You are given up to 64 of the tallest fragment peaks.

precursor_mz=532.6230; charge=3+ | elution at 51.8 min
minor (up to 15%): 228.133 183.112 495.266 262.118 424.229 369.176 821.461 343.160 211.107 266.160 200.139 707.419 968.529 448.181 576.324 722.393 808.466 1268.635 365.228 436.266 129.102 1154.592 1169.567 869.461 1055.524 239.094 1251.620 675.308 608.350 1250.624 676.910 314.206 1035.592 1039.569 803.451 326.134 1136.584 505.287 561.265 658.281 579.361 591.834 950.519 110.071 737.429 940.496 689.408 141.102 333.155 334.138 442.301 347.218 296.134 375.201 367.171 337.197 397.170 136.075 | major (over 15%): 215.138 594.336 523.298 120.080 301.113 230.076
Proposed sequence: INDAFNLASAHKVPV (99%)
Monoisotopic mass: 1594.8467 Da | Intensity explained: 60% | Bond coverage: 11 of 14 | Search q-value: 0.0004 | Taxon: Homo sapiens | Measured neutral mass: 1594.847 Da | Order not shown by the fragments: I1-N2, S9-A10, P14-V15
Interpreted peaks:
ion	m/z
y2	215.14
immonium F	120.08
int NDA	301.11
int ND	230.08
b2	228.13
int FN	262.12
int SAHK	424.23
b3	343.16
b2-NH3	211.11
int HK	266.16
a2	200.14
int NDAF	448.18
y8	808.47
int HKV	365.23
int AHKV	436.27
b6	675.31
y3	314.21
y10	1035.59
b3-NH3	326.13
b5	561.27
b6-NH3	658.28
y5	579.36
y11 2+	591.83
immonium H	110.07
y7	737.43
int AFN	333.16
int DAF	334.14
y4	442.30
int SAH	296.13
int FNL	375.20
int ASAH	367.17
int AHK	337.20
b4-NH3	397.17

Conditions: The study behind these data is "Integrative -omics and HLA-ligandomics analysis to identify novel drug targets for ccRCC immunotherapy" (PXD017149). Source organism: Homo sapiens. Conditions of this sample: material: tumor tissue; clinical group: clear cell renal cell carcinoma; extract: HLA class II peptides (Tü39 and L243 immunoprecipitation). The peptides were not produced by a protease digestion step. Instrument: LTQ Orbitrap, HCD.